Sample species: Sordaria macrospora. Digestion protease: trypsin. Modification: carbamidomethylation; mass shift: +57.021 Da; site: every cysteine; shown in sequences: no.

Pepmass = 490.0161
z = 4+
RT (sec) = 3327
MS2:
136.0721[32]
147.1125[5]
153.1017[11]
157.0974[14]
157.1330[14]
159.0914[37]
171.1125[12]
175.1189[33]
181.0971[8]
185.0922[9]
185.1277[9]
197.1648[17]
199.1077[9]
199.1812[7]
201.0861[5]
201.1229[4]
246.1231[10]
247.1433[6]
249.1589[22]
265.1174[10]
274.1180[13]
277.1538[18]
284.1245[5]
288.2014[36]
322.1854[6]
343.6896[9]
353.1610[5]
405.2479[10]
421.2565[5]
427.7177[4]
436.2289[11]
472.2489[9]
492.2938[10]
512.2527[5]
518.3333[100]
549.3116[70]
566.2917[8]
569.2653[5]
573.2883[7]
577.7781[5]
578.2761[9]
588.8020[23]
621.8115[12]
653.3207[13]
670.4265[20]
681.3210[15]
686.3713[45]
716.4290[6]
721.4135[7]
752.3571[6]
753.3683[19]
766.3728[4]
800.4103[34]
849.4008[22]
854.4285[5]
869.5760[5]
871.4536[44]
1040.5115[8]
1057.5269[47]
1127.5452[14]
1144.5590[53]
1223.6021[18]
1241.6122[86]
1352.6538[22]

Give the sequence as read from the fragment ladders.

Precursor neutral mass is 1956.035 Da (m/z 490.0161, charge state 4+).

y ladder from the C-terminus, baseline water + proton = 19.018:
y1 175.1189: +156.1011 = R
y2 322.1854: +147.0665 = F
y3 421.2565: +99.0711 = V
y4 492.2938: +71.0373 = A
y5 549.3116: +57.0178 = G
y6 686.3713: +137.0597 = H
y7 800.4103: +114.0390 = N
y8 871.4536: +71.0433 = A
y9 1057.5269: +186.0733 = W
y10 1144.5590: +87.0321 = S
y11 1241.6122: +97.0532 = P
Interval from the last y ion to the full peptide (MH+): 715.43 = an unresolved gap

b ions, from the N-terminus, starting at a proton (1.007):
b 405.2479: +404.2406 = an unresolved gap
b 518.3333: +113.0854 = L/I
b 716.4290: +198.0957 = tentatively P + T, order unknown

These steps get as far as [gap 404.2406]L[gap 198.0957]PSWANHGAVFR, leaving the gaps open. Any L could be I.

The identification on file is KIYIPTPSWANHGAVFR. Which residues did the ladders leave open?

404.2406 = KIY (calculated 404.242)
198.0957 = PT (calculated 198.100)
The whole peptide comes to 1956.037 Da, against 1956.035 measured.

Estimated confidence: 99%
Peaks accounted for:
mz,ion
518.33,b4
1241.61,y11
549.31,y5
1144.56,y10
1057.53,y9
686.37,y6
871.45,y8
159.09,Imm-W
800.41,y7
175.12,y1
249.16,internal IY-CO
277.15,internal IY
1223.60,y11-H2O
157.10,internal PS-CO
1127.55,y10-NH3
274.12,internal SW
171.11,internal AV
436.23,y8++
405.25,b3
492.29,y4
246.12,internal SW-CO
343.69,y6++
199.11,internal PT
185.09,internal PS
181.10,internal PT-H2O
1040.51,y9-NH3
716.43,b6
247.14,internal VF
322.19,y2
854.43,y8-NH3
421.26,y3
427.72,y8-NH3++